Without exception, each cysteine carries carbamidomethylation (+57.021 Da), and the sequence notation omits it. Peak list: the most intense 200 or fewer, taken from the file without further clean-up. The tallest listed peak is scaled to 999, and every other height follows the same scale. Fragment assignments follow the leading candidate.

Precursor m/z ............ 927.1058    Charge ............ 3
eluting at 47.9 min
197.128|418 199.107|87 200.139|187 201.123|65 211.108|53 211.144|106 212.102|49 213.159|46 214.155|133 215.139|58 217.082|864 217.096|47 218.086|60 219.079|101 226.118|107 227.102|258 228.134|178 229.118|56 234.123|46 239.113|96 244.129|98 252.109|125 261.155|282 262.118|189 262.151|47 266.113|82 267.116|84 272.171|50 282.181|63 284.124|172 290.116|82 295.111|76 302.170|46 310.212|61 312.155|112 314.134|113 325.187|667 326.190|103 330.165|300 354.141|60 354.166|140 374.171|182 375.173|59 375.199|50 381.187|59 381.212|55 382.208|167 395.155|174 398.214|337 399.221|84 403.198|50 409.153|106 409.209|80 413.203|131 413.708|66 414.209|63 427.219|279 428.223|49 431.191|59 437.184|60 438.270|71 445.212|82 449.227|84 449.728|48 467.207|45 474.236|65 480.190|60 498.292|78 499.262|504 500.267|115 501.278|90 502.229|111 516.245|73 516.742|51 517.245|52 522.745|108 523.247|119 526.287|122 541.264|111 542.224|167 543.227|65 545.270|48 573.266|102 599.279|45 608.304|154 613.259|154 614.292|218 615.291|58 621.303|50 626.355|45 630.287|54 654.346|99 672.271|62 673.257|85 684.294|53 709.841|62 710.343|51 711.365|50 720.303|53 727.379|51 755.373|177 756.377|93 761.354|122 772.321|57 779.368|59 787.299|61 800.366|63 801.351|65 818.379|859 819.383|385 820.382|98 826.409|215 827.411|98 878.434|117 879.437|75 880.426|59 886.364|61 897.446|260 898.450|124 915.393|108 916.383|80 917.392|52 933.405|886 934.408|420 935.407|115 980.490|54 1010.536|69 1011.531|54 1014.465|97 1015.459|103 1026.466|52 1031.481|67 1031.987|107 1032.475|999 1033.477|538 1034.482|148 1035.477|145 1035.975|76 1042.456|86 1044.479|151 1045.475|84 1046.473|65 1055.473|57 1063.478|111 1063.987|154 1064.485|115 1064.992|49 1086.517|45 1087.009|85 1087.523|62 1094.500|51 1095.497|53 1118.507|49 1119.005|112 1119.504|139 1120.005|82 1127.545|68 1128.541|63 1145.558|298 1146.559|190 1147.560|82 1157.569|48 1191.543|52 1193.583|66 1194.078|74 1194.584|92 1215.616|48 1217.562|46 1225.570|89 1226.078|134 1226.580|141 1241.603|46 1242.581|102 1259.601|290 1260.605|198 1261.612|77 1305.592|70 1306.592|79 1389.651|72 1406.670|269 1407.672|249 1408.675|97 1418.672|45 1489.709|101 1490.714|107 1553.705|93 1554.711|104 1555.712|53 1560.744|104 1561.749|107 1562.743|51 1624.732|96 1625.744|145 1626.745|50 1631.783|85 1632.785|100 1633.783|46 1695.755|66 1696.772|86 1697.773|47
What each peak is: 197.128: PV internal, 199.107: PE-28 internal, 200.139: VQ-28 internal, 201.123: DL-28 internal, 211.144: LP internal, 213.159: IV internal, 217.082: b2, 218.086: b2 isotope, 219.079: AM[Oxidation] internal, 227.102: PE internal, 228.134: VQ internal, 229.118: DL internal, 234.123: FN-28 internal, 239.113: TH internal, 244.129: y2-17, 252.109: HN internal, 261.155: y2, 262.118: FN internal, 266.113: GPE-18 internal, 267.116: M[Oxidation]F-28 internal, 284.124: GPE internal, 290.116: AAM[Oxidation] internal, 295.111: M[Oxidation]F internal, 302.170: a3, 310.212: LPV internal, 312.155: b3-18, 325.187: PVQ internal, 326.190: PVQ internal isotope, 330.165: b3, 354.141: DTH internal, 374.171: PEF internal, 375.173: PEF internal isotope, 382.208: PVQG internal, 398.214: y3, 399.221: a4, 409.153: M[Oxidation]FN internal, 409.209: b4-18, 427.219: b4, 428.223: b4 isotope, 431.191: GPEF internal, 437.184: FAAM[Oxidation] internal, 438.270: LPVQ internal, 467.207: y8^2, 480.190: AM[Oxidation]FN internal, 498.292: a5, 499.262: y4, 500.267: y4 isotope, 516.245: PEFAA internal, 517.245: PEFAA internal isotope, 526.287: b5, 608.304: PVQGPE internal, 614.292: y5, 615.291: y5 isotope, 621.303: y11-18^2, 626.355: a6, 654.346: b6, 711.365: b7, 761.354: y6, 800.366: y7-18, 801.351: y7-17, 818.379: y7, 819.383: y7 isotope, 820.382: y7 2nd isotope, 915.393: y8-18, 916.383: y8-17, 917.392: y8-17 isotope, 933.405: y8, 934.408: y8 isotope, 935.407: y8 2nd isotope, 1014.465: y9-18, 1026.466: y18-17^2, 1031.481: y19-64^2, 1031.987: y19-64^2 isotope, 1032.475: y9, 1033.477: y9 isotope, 1034.482: y9 2nd isotope, 1035.477: y9 3rd isotope, 1063.478: y19^2, 1063.987: y19^2 isotope, 1064.485: y19^2 2nd isotope, 1064.992: y19^2 3rd isotope, 1118.507: y20-18^2, 1119.005: y20-17^2, 1119.504: y20-17^2 isotope, 1120.005: y20-17^2 2nd isotope, 1127.545: y10-18, 1128.541: y10-18 isotope, 1145.558: y10, 1146.559: y10 isotope, 1147.560: y10 2nd isotope, 1193.583: y22-64^2, 1194.078: y22-64^2 isotope, 1194.584: y22-64^2 2nd isotope, 1225.570: y22^2, 1226.078: y22^2 isotope, 1226.580: y22^2 2nd isotope, 1242.581: y11-17, 1259.601: y11, 1260.605: y11 isotope, 1261.612: y11 2nd isotope, 1389.651: y12-17, 1406.670: y12, 1407.672: y12 isotope, 1408.675: y12 2nd isotope, 1489.709: y13-64, 1490.714: y13-64 isotope, 1553.705: y13, 1554.711: y13 isotope, 1555.712: y13 2nd isotope, 1560.744: y14-64, 1561.749: y14-64 isotope, 1562.743: y14-64 2nd isotope, 1624.732: y14, 1625.744: y14 isotope, 1626.745: y14 2nd isotope, 1631.783: y15-64, 1632.785: y15-64 isotope, 1633.783: y15-64 2nd isotope
Sequences that fit:
1. TDLPVQGPEFAAM[Oxidation]FNIVDGFDTHNK	almost certain, 99%
Share of listed intensity explained: 74%
Species: Acetivibrio thermocellus
Residues the ladder does not order: T1-D2, P8-A11, N24-K25

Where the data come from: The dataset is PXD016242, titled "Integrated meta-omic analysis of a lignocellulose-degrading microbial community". The sample: organism: SEM1b microbial consortium (Ruminiclostridium thermocellum, Coprothermobacter proteolyticus, Methanothermobacter thermautotrophicus and others); material: cells from culture; medium: spruce cellulose medium; time: 13 h. Proteolysis was carried out with trypsin. MS/MS on Q Exactive, fragmentation by HCD.